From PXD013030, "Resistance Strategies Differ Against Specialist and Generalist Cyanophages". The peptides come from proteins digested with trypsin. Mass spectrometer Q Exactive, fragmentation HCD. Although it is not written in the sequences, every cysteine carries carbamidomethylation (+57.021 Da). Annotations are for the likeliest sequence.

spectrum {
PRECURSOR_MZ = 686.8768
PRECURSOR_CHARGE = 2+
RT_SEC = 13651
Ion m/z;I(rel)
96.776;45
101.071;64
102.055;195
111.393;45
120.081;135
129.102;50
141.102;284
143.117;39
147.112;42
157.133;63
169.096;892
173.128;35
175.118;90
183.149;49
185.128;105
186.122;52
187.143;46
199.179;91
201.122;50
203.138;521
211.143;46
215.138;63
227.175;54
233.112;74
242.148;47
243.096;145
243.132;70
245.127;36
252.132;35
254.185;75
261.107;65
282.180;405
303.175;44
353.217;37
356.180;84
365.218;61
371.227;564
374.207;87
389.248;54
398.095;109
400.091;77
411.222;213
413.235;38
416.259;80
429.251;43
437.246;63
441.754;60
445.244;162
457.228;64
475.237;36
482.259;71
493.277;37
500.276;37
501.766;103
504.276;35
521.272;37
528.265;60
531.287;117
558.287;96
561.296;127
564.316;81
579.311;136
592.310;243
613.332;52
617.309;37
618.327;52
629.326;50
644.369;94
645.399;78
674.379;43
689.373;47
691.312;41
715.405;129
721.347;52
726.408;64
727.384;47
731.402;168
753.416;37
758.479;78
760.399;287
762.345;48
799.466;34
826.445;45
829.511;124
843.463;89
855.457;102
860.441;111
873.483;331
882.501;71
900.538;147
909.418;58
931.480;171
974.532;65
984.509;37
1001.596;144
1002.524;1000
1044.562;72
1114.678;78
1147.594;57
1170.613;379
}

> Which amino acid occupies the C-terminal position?
Alanine, written A.

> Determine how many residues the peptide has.
Number of residues: 13.

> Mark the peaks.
{"y2": 203.138, "y4": 371.227, "b2": 245.127, "b4": 521.272, "b5": 592.310, "b7": 760.399, "b8": 873.483, "b9": 1002.524, "b11": 1170.613, "y2-H2O": 185.128, "y4-H2O": 353.217, "y5-H2O": 482.259, "b9-H2O": 984.509, "a4": 493.277, "a5": 564.316, "a9": 974.532, "int(PAL)": 282.180, "int(PLY)": 374.207, "int(PALE)": 411.222, "int(PLYA)": 445.244, "int(PALEPA)": 579.311, "int(PLYAPA)": 613.332, "imm. E": 102.055, "imm. F": 120.081}

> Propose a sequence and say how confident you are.
FPLYAPALEPALA (almost certain, 99%)

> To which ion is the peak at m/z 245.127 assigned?
m/z 245.127 is assigned as b2, that is, the first 2 residues (FP), charge 1+.

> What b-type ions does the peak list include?
b2, b4, b5, b7, b8, b9 and b11.